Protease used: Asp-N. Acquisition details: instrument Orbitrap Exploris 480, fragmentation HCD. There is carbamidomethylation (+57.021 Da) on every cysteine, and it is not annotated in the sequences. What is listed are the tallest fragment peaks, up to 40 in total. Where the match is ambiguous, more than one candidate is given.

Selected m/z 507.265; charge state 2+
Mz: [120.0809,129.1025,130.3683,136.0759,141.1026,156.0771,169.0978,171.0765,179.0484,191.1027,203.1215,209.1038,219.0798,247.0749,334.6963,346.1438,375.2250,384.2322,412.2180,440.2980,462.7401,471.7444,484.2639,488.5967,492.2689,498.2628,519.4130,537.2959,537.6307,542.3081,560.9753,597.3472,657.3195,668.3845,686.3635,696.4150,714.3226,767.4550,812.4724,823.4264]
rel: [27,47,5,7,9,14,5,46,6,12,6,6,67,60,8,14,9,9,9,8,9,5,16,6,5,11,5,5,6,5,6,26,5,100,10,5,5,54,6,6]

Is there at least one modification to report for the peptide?
No modifications to list.

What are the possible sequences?
DMVAIRHTA
Probability: 99%

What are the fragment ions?
191.1027,y2
219.0798,a2
247.0749,b2
334.6963,y6^2
346.1438,b3
375.2250,y7-H2O^2
384.2322,y7^2
412.2180,b7^2
440.2980,int(VAIR)
462.7401,b8^2
484.2639,y4
498.2628,p-H2O^2
597.3472,y5
668.3845,y6
686.3635,b6
767.4550,y7
823.4264,b7

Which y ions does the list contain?
y2, y4, y5, y6 and y7.

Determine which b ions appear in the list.
b2, b3, b6, b7 and b8.

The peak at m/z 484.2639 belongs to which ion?
The ion y4 accounts for m/z 484.2639: the last 4 residues (RHTA), charge 1+.